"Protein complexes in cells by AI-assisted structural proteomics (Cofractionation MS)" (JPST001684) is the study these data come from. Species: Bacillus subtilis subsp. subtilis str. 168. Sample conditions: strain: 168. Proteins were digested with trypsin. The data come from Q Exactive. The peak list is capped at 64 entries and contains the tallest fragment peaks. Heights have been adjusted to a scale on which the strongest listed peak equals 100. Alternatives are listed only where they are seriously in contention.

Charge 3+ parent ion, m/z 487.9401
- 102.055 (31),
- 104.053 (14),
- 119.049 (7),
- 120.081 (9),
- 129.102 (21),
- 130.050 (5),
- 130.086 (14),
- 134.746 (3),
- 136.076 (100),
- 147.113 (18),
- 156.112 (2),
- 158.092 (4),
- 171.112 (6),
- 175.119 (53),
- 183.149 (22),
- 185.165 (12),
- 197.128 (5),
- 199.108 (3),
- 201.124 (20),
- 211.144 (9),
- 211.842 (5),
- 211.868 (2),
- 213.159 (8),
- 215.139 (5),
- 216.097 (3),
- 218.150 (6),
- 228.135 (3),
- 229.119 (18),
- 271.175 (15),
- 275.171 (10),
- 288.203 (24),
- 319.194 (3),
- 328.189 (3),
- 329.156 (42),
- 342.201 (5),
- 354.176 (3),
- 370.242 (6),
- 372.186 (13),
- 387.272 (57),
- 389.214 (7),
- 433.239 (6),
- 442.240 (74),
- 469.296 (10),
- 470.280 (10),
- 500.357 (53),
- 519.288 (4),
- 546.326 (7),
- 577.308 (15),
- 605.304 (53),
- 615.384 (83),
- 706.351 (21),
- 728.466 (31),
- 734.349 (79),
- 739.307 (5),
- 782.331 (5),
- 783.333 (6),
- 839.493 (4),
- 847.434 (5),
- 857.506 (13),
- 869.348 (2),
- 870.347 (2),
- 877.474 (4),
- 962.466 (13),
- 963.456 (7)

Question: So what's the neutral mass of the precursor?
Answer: Result 1460.798 Da; calc: (m/z − 1.00728) × 3.

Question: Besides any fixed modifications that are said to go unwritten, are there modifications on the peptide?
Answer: No, none to report.

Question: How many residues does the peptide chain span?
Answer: Number of residues: 12.

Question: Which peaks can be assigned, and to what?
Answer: 175.119 is y1 +R; 288.203 is y2 +L; 387.272 is y3 +V; 500.357 is y4 +I; 615.384 is y5 +D; 728.466 is y6 +L; 857.506 is y7 +E; 329.156 is b3 +RGD; 442.240 is b4 +L; 605.304 is b5 +Y; 734.349 is b6 +E; 847.434 is b7 +L; 962.466 is b8 +D; 158.092 is y1-NH3; 271.175 is y2-NH3; 370.242 is y3-NH3; 839.493 is y7-H2O; 577.308 is a5; 706.351 is a6; 185.165 is int. IV-CO; 201.124 is int. DL-CO; 213.159 is int. IV; 229.119 is int. DL; 328.189 is int. DIV; 342.201 is int. LDI; 102.055 is imm(E); 136.076 is imm(Y)

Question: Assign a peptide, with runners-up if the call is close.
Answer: RGDLYELDIVLR
ID confidence: 99%
Other candidates: none close

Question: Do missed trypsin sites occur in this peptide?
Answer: 1; cleavage was missed after R1.

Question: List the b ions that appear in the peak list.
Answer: b3, b4, b5, b6, b7 and b8.